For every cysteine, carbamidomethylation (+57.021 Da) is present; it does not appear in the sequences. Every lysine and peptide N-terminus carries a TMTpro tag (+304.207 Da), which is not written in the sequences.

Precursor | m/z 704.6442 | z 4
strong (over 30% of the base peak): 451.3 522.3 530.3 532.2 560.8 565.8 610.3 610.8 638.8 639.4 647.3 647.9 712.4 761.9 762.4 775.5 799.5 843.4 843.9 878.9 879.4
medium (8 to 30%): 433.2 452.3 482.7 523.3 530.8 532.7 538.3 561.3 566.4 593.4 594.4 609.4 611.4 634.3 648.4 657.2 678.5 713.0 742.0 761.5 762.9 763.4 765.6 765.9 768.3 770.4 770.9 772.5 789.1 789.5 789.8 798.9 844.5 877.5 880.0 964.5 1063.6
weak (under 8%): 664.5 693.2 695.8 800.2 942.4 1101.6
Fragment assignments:
y1: 451.3
y1 13C: 452.3
y2: 522.3
y2 13C: 523.3
y8++: 530.3
y3: 593.4
y3 13C: 594.4
y4: 664.5
b11++: 712.4
b12++: 761.9
b4: 768.3
y12++: 770.4
y13++: 798.9
b13++: 843.4
y15++: 877.5
b14++: 879.4
b6: 964.5
b7: 1063.6
What it could be:
- QGYDPVVGVGFVYAPAVQAAAK, 0.99
PTMs: only the fixed ones; Calculated monoisotopic mass: 2814.5565 Da; Backbone bonds with an ion: 13 of 21; Taxon: Streptomyces formicae; Measured neutral mass: 2814.548 Da; Residues the ladder does not order: Q1-D4, P5-V6, G8-V9, P15-Q18

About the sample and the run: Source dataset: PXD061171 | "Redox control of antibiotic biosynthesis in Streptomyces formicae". The sample originates from Streptomyces formicae. Experimental condition: material: whole-cell biomass; medium: SFM agar; time: 5 days growth. Protease used: trypsin. Peptides were fragmented with CID and the spectra were recorded on Orbitrap Eclipse. Expect fragment mass errors of up to 0.5 m/z.